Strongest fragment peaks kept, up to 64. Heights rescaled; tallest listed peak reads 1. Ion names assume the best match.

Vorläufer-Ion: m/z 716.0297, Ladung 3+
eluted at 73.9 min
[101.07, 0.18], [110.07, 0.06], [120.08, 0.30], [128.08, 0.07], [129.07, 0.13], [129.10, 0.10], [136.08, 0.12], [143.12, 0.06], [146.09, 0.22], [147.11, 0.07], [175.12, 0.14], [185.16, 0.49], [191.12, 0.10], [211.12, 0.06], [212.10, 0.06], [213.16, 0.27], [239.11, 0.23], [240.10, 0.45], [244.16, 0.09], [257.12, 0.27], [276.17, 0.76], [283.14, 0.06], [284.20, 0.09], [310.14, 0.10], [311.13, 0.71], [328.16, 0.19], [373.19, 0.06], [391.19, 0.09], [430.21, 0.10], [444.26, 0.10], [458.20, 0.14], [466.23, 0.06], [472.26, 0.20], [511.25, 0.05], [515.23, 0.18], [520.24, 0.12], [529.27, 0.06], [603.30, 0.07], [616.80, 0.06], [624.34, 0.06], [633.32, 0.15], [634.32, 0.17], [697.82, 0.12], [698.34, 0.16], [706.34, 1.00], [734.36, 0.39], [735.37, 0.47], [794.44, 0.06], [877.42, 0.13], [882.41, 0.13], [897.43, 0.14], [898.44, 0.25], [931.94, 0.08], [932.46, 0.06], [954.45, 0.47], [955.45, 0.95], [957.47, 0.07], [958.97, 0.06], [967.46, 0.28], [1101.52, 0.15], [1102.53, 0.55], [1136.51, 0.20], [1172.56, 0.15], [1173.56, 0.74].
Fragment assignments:
Imm-H 110.07
y1-18 129.10
Imm-Y 136.08
y1 147.11
a2 185.16
b2 213.16
b3 284.20
y4 511.25
y5 624.34
y7 794.44
y16^2+ 882.41
y17^2+ 931.94
y18-17^2+ 958.97
y18^2+ 967.46
Suggested sequence: IVAVDNNSSDHTVAVLNSYK
P(correct): 0.90
PTMs: none
Molecular formula: C92H148N26O33
Monoisotopic mass: 2145.0702 Da
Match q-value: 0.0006
Residues the ladder does not order: I1-V2, D5-V13, A14-V15, N17-Y19
Another precursor seems to contribute: QQAFGYTLEDTR, 2+, precursor 714.84. Ions: y1 175.12, b2 257.12, y2 276.17, b3 328.16, y3 391.19, y4 520.24, y5 633.32, y6 734.36, y7 897.43, y8 954.45, y9 1101.52, y10 1172.56

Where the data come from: Digestion was done with trypsin. Instrument: Orbitrap Exploris 480, HCD.